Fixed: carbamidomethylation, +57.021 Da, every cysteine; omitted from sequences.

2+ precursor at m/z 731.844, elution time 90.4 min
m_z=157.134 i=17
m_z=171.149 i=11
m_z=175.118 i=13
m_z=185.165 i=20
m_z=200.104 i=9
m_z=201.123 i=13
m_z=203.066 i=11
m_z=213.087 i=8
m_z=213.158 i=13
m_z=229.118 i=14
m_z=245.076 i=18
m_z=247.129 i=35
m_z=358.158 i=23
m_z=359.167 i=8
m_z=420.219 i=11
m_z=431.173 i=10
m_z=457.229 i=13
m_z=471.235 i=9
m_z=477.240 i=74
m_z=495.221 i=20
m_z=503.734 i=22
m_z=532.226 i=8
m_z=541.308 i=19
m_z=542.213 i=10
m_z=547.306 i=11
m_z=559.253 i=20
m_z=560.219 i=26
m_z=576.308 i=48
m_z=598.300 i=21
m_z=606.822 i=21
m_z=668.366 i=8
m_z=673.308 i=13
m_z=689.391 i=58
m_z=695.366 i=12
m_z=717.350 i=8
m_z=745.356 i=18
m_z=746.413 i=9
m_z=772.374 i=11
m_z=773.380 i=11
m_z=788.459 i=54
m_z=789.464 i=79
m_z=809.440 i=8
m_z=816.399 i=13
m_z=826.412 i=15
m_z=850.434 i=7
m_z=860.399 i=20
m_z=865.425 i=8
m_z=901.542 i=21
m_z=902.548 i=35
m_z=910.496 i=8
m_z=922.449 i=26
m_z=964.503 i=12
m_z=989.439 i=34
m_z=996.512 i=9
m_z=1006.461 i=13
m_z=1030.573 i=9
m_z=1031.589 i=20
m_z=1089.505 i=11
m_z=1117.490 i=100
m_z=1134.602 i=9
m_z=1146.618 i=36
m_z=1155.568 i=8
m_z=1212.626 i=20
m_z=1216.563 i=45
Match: FVDHVFDEQVID
Probability: 99%
Mods: none
Elemental formula: C67H95N15O22
Monoisotopic mass: 1461.6776 Da
Intensity explained: 26%
Bonds covered: 6 of 11
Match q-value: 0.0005
Specificity: one end was not made by the enzyme
Annotated peaks:
m_z=157.134 i=17 ion=unknown
m_z=171.149 i=11 ion=unknown
m_z=175.118 i=13 ion=unknown
m_z=185.165 i=20 ion=unknown
m_z=200.104 i=9 ion=unknown
m_z=201.123 i=13 ion=unknown
m_z=203.066 i=11 ion=unknown
m_z=213.087 i=8 ion=unknown
m_z=213.158 i=13 ion=unknown
m_z=229.118 i=14 ion=y2-H2O
m_z=245.076 i=18 ion=unknown
m_z=247.129 i=35 ion=y2
m_z=358.158 i=23 ion=unknown
m_z=359.167 i=8 ion=unknown
m_z=420.219 i=11 ion=unknown
m_z=431.173 i=10 ion=unknown
m_z=457.229 i=13 ion=y4-NH3
m_z=471.235 i=9 ion=unknown
m_z=477.240 i=74 ion=unknown
m_z=495.221 i=20 ion=b8^2
m_z=503.734 i=22 ion=unknown
m_z=532.226 i=8 ion=unknown
m_z=541.308 i=19 ion=unknown
m_z=542.213 i=10 ion=unknown
m_z=547.306 i=11 ion=unknown
m_z=559.253 i=20 ion=b9^2
m_z=560.219 i=26 ion=unknown
m_z=576.308 i=48 ion=unknown
m_z=598.300 i=21 ion=b5
m_z=606.822 i=21 ion=unknown
m_z=668.366 i=8 ion=unknown
m_z=673.308 i=13 ion=unknown
m_z=689.391 i=58 ion=unknown
m_z=695.366 i=12 ion=unknown
m_z=717.350 i=8 ion=unknown
m_z=745.356 i=18 ion=b6
m_z=746.413 i=9 ion=unknown
m_z=772.374 i=11 ion=unknown
m_z=773.380 i=11 ion=unknown
m_z=788.459 i=54 ion=unknown
m_z=789.464 i=79 ion=unknown
m_z=809.440 i=8 ion=unknown
m_z=816.399 i=13 ion=unknown
m_z=826.412 i=15 ion=unknown
m_z=850.434 i=7 ion=unknown
m_z=860.399 i=20 ion=b7
m_z=865.425 i=8 ion=unknown
m_z=901.542 i=21 ion=unknown
m_z=902.548 i=35 ion=unknown
m_z=910.496 i=8 ion=unknown
m_z=922.449 i=26 ion=unknown
m_z=964.503 i=12 ion=unknown
m_z=989.439 i=34 ion=b8
m_z=996.512 i=9 ion=unknown
m_z=1006.461 i=13 ion=unknown
m_z=1030.573 i=9 ion=unknown
m_z=1031.589 i=20 ion=unknown
m_z=1089.505 i=11 ion=a9
m_z=1117.490 i=100 ion=b9
m_z=1134.602 i=9 ion=unknown
m_z=1146.618 i=36 ion=unknown
m_z=1155.568 i=8 ion=unknown
m_z=1212.626 i=20 ion=unknown
m_z=1216.563 i=45 ion=b10

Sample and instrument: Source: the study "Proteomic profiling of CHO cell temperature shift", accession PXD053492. Taxon: Cricetulus griseus. Sample conditions: strain: CHO-K1 (monoclonal antibody producing); material: cells; medium: SFM-II; treatment: temperature shift to 31 °C. Proteolysis was carried out with trypsin. The measurements used Orbitrap Eclipse as the mass spectrometer and HCD for fragmentation.